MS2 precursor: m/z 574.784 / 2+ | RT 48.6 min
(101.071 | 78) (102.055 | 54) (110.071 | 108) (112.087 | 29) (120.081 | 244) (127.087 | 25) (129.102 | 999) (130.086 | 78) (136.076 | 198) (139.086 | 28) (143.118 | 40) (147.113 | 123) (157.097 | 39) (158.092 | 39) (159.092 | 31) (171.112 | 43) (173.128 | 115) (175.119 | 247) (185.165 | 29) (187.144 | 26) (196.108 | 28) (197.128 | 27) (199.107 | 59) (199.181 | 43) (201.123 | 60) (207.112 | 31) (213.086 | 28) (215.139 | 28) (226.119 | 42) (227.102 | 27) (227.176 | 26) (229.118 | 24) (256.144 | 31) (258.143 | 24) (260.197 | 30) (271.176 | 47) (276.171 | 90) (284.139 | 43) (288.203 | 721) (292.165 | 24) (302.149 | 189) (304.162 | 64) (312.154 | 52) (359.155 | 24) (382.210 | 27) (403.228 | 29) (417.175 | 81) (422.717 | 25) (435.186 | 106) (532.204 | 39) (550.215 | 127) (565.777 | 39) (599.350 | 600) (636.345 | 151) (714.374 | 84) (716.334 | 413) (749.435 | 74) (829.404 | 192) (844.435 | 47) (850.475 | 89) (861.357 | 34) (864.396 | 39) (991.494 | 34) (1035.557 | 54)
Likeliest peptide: (+27.99)-YKDDPVDLR
Assignment confidence: 90%
Modifications: formylation on the N-terminus
Calculated mass: 1147.5510 Da
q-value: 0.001
Protein's organism: Homo sapiens
Assigned peaks:
(101.071 | 78) [?] (102.055 | 54) [?] (110.071 | 108) [?] (112.087 | 29) [Imm-R-NH3] (120.081 | 244) [?] (127.087 | 25) [?] (129.102 | 999) [?] (130.086 | 78) [?] (136.076 | 198) [Imm-Y] (139.086 | 28) [?] (143.118 | 40) [?] (147.113 | 123) [?] (157.097 | 39) [?] (158.092 | 39) [y1-NH3] (159.092 | 31) [?] (171.112 | 43) [?] (173.128 | 115) [?] (175.119 | 247) [y1] (185.165 | 29) [?] (187.144 | 26) [?] (196.108 | 28) [?] (197.128 | 27) [PV internal] (199.107 | 59) [?] (199.181 | 43) [?] (201.123 | 60) [DL-CO internal] (207.112 | 31) [?] (213.086 | 28) [DP internal] (215.139 | 28) [?] (226.119 | 42) [?] (227.102 | 27) [?] (227.176 | 26) [?] (229.118 | 24) [DL internal] (256.144 | 31) [?] (258.143 | 24) [?] (260.197 | 30) [?] (271.176 | 47) [y2-NH3] (276.171 | 90) [?] (284.139 | 43) [?] (288.203 | 721) [y2] (292.165 | 24) [a2] (302.149 | 189) [b2-H2O] (304.162 | 64) [?] (312.154 | 52) [DPV internal] (359.155 | 24) [KDD internal] (382.210 | 27) [?] (403.228 | 29) [y3] (417.175 | 81) [b3-H2O] (422.717 | 25) [?] (435.186 | 106) [b3] (532.204 | 39) [b4-H2O] (550.215 | 127) [b4] (565.777 | 39) [p-H2O^2] (599.350 | 600) [y5] (636.345 | 151) [?] (714.374 | 84) [y6] (716.334 | 413) [?] (749.435 | 74) [?] (829.404 | 192) [y7] (844.435 | 47) [?] (850.475 | 89) [?] (861.357 | 34) [b7] (864.396 | 39) [?] (991.494 | 34) [?] (1035.557 | 54) [?]

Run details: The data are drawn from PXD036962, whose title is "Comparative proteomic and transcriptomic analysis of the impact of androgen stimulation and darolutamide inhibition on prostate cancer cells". Derived from Homo sapiens. The sample: strain: VCaP; material: prostate cancer cell line. Protease: trypsin. Measured on Q Exactive Plus (HCD).